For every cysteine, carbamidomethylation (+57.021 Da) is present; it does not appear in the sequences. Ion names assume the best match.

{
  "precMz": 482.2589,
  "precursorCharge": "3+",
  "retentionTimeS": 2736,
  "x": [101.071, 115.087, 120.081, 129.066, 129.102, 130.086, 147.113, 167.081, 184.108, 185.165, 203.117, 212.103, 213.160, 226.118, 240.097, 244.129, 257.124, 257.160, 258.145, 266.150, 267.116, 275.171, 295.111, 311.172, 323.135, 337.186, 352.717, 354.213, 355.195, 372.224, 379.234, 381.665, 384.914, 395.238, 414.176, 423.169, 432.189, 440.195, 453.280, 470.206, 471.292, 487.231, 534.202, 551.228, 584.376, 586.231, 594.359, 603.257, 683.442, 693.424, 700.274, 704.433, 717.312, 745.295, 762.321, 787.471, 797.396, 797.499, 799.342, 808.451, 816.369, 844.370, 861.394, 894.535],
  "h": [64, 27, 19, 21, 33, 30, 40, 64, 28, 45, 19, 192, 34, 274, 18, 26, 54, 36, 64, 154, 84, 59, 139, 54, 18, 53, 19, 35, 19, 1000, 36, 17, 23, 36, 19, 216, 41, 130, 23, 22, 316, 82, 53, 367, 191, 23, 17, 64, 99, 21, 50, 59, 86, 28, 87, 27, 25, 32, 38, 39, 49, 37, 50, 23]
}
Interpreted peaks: 147.113 -> y(1)+ +K; 275.171 -> y(2)+ +Q; 372.224 -> y(3)+ +P; 471.292 -> y(4)+ +V; 584.376 -> y(5)+ +L; 683.442 -> y(6)+ +V; 894.535 -> y(8)+ +PN; 295.111 -> b(2)+ +M(+15.99)F; 423.169 -> b(3)+ +Q; 551.228 -> b(4)+ +Q; 762.321 -> b(6)+ +PN; 861.394 -> b(7)+ +V; 129.102 -> y(1)-H2O+; 130.086 -> y(1)-NH3+; 257.160 -> y(2)-H2O+; 258.145 -> y(2)-NH3+; 354.213 -> y(3)-H2O+; 355.195 -> y(3)-NH3+; 453.280 -> y(4)-H2O+; 487.231 -> b(4)-CH4SO+; 534.202 -> b(4)-NH3+; 745.295 -> b(6)-NH3+; 797.396 -> b(7)-CH4SO+; 844.370 -> b(7)-NH3+; 267.116 -> a(2)+; 184.108 -> int(PN-CO); 185.165 -> int(VL-CO); 212.103 -> int(PN); 213.160 -> int(VL); 226.118 -> int(QP); 257.124 -> int(QQ); 311.172 -> int(PNV); 101.071 -> imm(Q); 120.081 -> imm(F)
Interpretation: M(+15.99)FQQPNVLVPQK (0.99)
Mods: oxidation on M1
Elemental formula: C65H105N17O18S
Monoisotopic mass: 1443.7544 Da
Error: +0.3 ppm
Intensity explained: 76%
Bond coverage: 9 of 11
Protein: PiggyBac transposable element-derived protein domain-containing protein (GSPATT00012475001, A0D1N4)
Position in protein: 999-1010
Protein's organism: Paramecium tetraurelia
Precursor neutral mass: 1443.755 Da
Order not shown by the fragments: M1-F2, P5-N6

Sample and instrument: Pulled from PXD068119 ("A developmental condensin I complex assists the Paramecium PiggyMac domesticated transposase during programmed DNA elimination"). The biological source of the sample is Paramecium tetraurelia. Digest: trypsin. Source instrument: timsTOF Pro 2.